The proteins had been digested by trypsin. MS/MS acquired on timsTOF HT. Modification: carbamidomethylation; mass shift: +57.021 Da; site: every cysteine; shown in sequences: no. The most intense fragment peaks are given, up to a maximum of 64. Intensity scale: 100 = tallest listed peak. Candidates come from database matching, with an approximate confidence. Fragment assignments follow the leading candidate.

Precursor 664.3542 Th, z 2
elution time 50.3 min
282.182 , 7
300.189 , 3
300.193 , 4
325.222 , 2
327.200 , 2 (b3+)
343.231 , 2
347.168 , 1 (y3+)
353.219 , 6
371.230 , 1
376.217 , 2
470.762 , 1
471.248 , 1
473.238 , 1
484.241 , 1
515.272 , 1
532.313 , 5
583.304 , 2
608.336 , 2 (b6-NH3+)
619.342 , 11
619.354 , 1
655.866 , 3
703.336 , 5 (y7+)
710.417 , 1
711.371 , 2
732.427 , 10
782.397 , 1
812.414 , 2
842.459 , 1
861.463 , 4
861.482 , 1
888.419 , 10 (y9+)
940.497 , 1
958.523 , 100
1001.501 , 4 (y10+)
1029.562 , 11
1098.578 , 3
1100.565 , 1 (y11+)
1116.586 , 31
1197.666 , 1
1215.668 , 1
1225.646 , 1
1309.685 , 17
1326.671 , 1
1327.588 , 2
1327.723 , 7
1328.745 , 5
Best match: QVVIGQGLADGDR
Chance of being right: 0.90
Runners-up: nothing close
Chemical formula: C55H94N18O20 | Measured neutral mass: 1326.694 Da